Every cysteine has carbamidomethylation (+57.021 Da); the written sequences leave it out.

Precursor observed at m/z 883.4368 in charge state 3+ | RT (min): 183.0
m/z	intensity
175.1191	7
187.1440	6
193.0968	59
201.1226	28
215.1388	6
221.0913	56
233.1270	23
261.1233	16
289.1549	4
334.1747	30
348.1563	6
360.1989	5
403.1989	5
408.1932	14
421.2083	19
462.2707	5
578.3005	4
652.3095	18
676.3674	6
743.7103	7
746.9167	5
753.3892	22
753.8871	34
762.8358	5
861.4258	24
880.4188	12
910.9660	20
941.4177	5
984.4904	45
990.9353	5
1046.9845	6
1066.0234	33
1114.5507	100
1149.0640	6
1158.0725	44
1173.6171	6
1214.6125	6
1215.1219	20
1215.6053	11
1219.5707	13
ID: GYLSPYFITDQDRLVVEFENSR
Probability: 90%
Calculated mass: 2647.2918 Da
Error: -1.2 ppm
Explained intensity: 75%
Backbone bonds with an ion: 9 of 21
Order not shown by the fragments: G1-Y2, I8-V15, V16-E17, F18-S21
Assigned peaks: 175.12 y1 | 187.14 internal IT-CO | 193.10 a2 | 201.12 internal LS | 215.14 internal IT | 221.09 b2 | 233.13 internal PY-CO | 261.12 internal PY | 334.17 b3 | 348.16 internal SPY | 403.20 b4-H2O | 408.19 internal PYF | 421.21 b4 | 652.31 y5 | 880.42 y7 | 910.97 y15(2+) | 984.49 y16(2+) | 1066.02 y17(2+) | 1114.55 y18(2+) | 1149.06 y19-H2O(2+) | 1158.07 y19(2+) | 1214.61 y20(2+)

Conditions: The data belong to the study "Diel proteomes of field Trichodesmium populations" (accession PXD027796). The proteins were cleaved with trypsin. The mass spectrometer used for acquisition was Q Exactive HF.